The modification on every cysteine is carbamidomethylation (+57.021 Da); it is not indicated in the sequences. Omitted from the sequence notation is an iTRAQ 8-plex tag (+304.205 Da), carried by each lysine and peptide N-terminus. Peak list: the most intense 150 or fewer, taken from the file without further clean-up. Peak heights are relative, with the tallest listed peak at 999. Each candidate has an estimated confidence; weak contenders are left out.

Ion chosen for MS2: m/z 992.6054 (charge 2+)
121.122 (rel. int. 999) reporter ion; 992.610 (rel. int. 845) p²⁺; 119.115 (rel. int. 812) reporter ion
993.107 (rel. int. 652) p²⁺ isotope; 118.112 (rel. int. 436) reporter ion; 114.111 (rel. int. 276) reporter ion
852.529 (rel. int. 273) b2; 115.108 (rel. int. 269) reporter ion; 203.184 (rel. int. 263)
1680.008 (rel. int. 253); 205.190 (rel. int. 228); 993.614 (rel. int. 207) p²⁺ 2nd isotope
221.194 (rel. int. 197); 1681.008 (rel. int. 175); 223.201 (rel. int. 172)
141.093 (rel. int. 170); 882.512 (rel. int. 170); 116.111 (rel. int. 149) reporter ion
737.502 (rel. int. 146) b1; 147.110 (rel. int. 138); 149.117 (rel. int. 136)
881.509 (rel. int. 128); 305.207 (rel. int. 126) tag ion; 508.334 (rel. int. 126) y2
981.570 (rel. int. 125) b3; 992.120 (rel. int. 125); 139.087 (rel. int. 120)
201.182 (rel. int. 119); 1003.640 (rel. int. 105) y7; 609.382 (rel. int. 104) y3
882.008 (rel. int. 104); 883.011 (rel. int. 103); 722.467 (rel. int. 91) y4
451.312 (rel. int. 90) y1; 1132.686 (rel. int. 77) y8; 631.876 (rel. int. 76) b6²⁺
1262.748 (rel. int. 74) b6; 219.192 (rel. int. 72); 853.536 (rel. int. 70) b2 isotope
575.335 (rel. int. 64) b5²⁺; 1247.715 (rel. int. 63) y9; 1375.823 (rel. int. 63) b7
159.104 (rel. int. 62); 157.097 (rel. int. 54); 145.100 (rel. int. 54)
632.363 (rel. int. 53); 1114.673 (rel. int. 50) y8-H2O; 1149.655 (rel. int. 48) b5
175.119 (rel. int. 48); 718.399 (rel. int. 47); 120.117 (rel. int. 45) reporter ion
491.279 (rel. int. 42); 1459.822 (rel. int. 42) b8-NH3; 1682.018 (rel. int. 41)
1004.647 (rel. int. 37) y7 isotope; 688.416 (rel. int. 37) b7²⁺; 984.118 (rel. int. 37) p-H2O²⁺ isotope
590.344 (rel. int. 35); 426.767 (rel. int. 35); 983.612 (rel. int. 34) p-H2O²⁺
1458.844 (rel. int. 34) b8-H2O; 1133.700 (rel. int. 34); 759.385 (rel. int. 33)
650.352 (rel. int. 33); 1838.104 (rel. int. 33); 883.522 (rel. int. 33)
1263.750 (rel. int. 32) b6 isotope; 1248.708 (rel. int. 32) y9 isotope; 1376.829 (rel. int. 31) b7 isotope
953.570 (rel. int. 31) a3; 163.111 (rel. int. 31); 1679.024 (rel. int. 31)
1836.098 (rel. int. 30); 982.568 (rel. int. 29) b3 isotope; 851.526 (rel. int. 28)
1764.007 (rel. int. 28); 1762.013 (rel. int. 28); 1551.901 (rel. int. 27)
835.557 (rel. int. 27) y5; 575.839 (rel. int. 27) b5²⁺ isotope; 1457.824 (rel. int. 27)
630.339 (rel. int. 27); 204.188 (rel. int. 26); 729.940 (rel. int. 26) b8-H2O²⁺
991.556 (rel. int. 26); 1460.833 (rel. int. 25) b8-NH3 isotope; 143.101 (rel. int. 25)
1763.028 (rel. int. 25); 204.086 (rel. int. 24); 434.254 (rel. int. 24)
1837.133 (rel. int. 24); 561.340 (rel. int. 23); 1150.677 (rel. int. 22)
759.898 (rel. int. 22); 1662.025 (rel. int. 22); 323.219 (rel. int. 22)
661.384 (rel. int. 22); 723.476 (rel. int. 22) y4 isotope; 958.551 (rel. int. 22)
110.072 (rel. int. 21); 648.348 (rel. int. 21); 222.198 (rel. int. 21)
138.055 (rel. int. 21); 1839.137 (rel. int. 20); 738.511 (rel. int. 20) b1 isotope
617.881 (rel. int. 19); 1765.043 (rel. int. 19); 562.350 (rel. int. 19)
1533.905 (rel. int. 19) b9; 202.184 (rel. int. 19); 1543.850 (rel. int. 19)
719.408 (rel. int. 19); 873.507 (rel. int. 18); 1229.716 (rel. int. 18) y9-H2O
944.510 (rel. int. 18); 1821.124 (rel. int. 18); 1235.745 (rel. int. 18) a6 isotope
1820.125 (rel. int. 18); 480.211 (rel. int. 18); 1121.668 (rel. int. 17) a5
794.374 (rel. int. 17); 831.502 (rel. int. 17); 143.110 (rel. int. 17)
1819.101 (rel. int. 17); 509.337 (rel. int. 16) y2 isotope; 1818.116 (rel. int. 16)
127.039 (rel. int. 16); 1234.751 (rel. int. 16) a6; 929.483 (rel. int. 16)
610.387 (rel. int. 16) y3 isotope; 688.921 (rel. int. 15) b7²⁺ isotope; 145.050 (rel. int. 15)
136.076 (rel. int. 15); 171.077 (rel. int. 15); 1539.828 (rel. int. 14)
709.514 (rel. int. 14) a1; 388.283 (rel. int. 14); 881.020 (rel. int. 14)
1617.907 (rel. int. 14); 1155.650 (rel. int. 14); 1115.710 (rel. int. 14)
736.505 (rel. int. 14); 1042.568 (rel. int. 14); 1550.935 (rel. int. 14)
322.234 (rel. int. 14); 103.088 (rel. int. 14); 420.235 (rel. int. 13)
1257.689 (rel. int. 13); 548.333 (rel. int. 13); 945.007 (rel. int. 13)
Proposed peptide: KDEPAILTGK (very strong, 99%)
Modifications: only the fixed ones; Chemical formula: C68[13C]21H154N21[15N]3O25; Explained intensity: 61%; Bond coverage: 8 of 9; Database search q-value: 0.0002; Protein match: Sulfatase N-terminal domain-containing protein (C7M84_000179, A0A423TX87); Organism: Penaeus vannamei; Observed mass: 1983.196 Da

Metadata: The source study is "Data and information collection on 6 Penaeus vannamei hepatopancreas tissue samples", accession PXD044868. Sample from Penaeus vannamei. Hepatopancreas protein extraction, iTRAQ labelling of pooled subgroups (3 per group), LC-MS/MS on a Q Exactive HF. Sample details: material: hepatopancreas; treatment: white spot syndrome virus infection; time: 12 h post infection. The proteins were cleaved with trypsin. Source instrument: Q Exactive HF.